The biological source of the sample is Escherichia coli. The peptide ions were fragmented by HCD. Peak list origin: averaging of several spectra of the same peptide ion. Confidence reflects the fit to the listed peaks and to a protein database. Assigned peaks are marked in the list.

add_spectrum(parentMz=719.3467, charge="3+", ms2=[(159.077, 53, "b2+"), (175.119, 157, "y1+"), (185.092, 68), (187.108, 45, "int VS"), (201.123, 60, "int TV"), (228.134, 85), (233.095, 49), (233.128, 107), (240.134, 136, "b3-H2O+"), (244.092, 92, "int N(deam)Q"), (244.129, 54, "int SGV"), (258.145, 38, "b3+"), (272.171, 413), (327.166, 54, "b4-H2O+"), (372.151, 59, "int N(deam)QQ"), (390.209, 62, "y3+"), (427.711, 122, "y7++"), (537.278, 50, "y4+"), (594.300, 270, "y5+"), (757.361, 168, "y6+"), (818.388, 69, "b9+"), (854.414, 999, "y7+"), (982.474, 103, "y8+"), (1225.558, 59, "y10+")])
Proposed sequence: GTVSTESGVLN(deam)QQPYGFNTR
Assignment confidence: secure, 99%
Cleavages seen: 11 of 19; Protein match: Peroxiredoxin OsmC (osmC, P0C0L2); Protein's organism: Escherichia coli; Residues whose order the peaks leave open: G1-T2, S4-V9, N11-Q12, N18-T19